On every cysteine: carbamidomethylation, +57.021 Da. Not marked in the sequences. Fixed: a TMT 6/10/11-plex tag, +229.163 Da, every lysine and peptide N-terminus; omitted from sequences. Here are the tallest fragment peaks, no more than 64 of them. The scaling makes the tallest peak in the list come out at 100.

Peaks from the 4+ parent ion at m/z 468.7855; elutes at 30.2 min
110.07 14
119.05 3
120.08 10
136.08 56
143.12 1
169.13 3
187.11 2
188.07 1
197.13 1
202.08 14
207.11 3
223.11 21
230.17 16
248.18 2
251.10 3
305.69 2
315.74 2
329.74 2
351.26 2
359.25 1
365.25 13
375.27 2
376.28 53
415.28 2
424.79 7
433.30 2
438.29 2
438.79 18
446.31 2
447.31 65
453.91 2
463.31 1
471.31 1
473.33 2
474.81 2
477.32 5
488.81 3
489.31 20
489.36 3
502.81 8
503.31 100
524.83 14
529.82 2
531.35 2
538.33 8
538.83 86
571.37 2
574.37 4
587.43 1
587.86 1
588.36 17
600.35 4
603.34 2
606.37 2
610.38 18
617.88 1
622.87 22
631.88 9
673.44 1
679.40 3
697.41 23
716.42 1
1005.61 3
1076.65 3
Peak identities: {"120.08": "imm(F)", "136.08": "imm(Y)", "187.11": "internal-VS", "223.11": "internal-SY-CO", "230.17": "tag ion", "251.10": "internal-SY", "305.69": "y3++", "329.74": "b2++", "359.25": "y1-NH3", "365.25": "b3++", "376.28": "y1", "438.79": "b4++", "447.31": "y2", "503.31": "b5++", "529.82": "b6-H2O++", "538.83": "b6++", "587.43": "b1", "588.36": "b7++", "610.38": "y3", "622.87": "b8-H2O++", "631.88": "b8++", "679.40": "y4-H2O", "697.41": "y4", "1005.61": "b5", "1076.65": "b6"}
Leading candidate: KAAFEAVSYAK
Probability correct: 99%
Alternative assignments: n/a
Molecular formula: C79[13C]12H145N16[15N]3O22
Monoisotopic mass: 1871.1125 Da
Mass error: +0.2 ppm
Explained intensity: 78%
Order taken from the database: none

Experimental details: Sample species: Chryseobacterium sp. P567. For digestion, trypsin was used. How were the spectra acquired? On Orbitrap Exploris 480, using HCD.